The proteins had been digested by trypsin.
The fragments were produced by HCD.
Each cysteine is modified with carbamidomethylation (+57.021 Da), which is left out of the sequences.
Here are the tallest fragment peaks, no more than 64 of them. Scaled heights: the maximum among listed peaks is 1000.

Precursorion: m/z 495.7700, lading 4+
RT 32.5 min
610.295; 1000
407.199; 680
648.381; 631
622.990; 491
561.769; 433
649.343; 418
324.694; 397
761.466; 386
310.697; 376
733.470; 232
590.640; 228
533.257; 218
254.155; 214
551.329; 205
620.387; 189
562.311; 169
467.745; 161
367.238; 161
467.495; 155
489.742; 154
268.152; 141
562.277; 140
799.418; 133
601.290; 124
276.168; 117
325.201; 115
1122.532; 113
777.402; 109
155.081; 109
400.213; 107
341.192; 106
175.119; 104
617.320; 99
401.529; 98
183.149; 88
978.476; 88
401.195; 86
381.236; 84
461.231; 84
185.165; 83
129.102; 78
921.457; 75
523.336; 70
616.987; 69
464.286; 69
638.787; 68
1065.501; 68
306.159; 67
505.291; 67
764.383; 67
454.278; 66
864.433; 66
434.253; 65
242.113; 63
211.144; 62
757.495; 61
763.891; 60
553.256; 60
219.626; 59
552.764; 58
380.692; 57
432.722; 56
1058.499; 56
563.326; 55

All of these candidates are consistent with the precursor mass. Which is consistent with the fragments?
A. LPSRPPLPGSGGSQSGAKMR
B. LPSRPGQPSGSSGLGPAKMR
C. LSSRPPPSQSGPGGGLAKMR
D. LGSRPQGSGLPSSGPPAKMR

LPSRPPLPGSGGSQSGAKMR, candidate A.

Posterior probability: 90%
Ion assignments: 610.295 (y13 2+), 407.199 (y13 3+), 648.381 (b6), 622.990 (y19 3+), 561.769 (y12 2+), 649.343 (y6), 324.694 (b6 2+), 761.466 (b7), 733.470 (a7), 590.640 (y18 3+), 533.257 (y11 2+), 551.329 (b5), 620.387 (a6), 562.311 (y5), 467.745 (y19 4+ isotope), 467.495 (y19 4+), 489.742 (y10 2+), 601.290 (y13-H2O 2+), 276.168 (b5 2+), 1122.532 (y12), 777.402 (y7), 155.081 (PG internal), 341.192 (PSR internal), 175.119 (y1), 183.149 (a2), 978.476 (y10), 381.236 (b7 2+), 461.231 (y9 2+), 921.457 (y9), 523.336 (a5), 1065.501 (y11), 306.159 (y2), 505.291 (y4), 454.278 (b4), 864.433 (y8), 434.253 (y3), 242.113 (PGS internal), 211.144 (b2), 763.891 (y16 2+), 553.256 (y12-NH3 2+), 552.764 (y12-H2O 2+), 380.692 (y7-NH3 2+), 432.722 (y8 2+)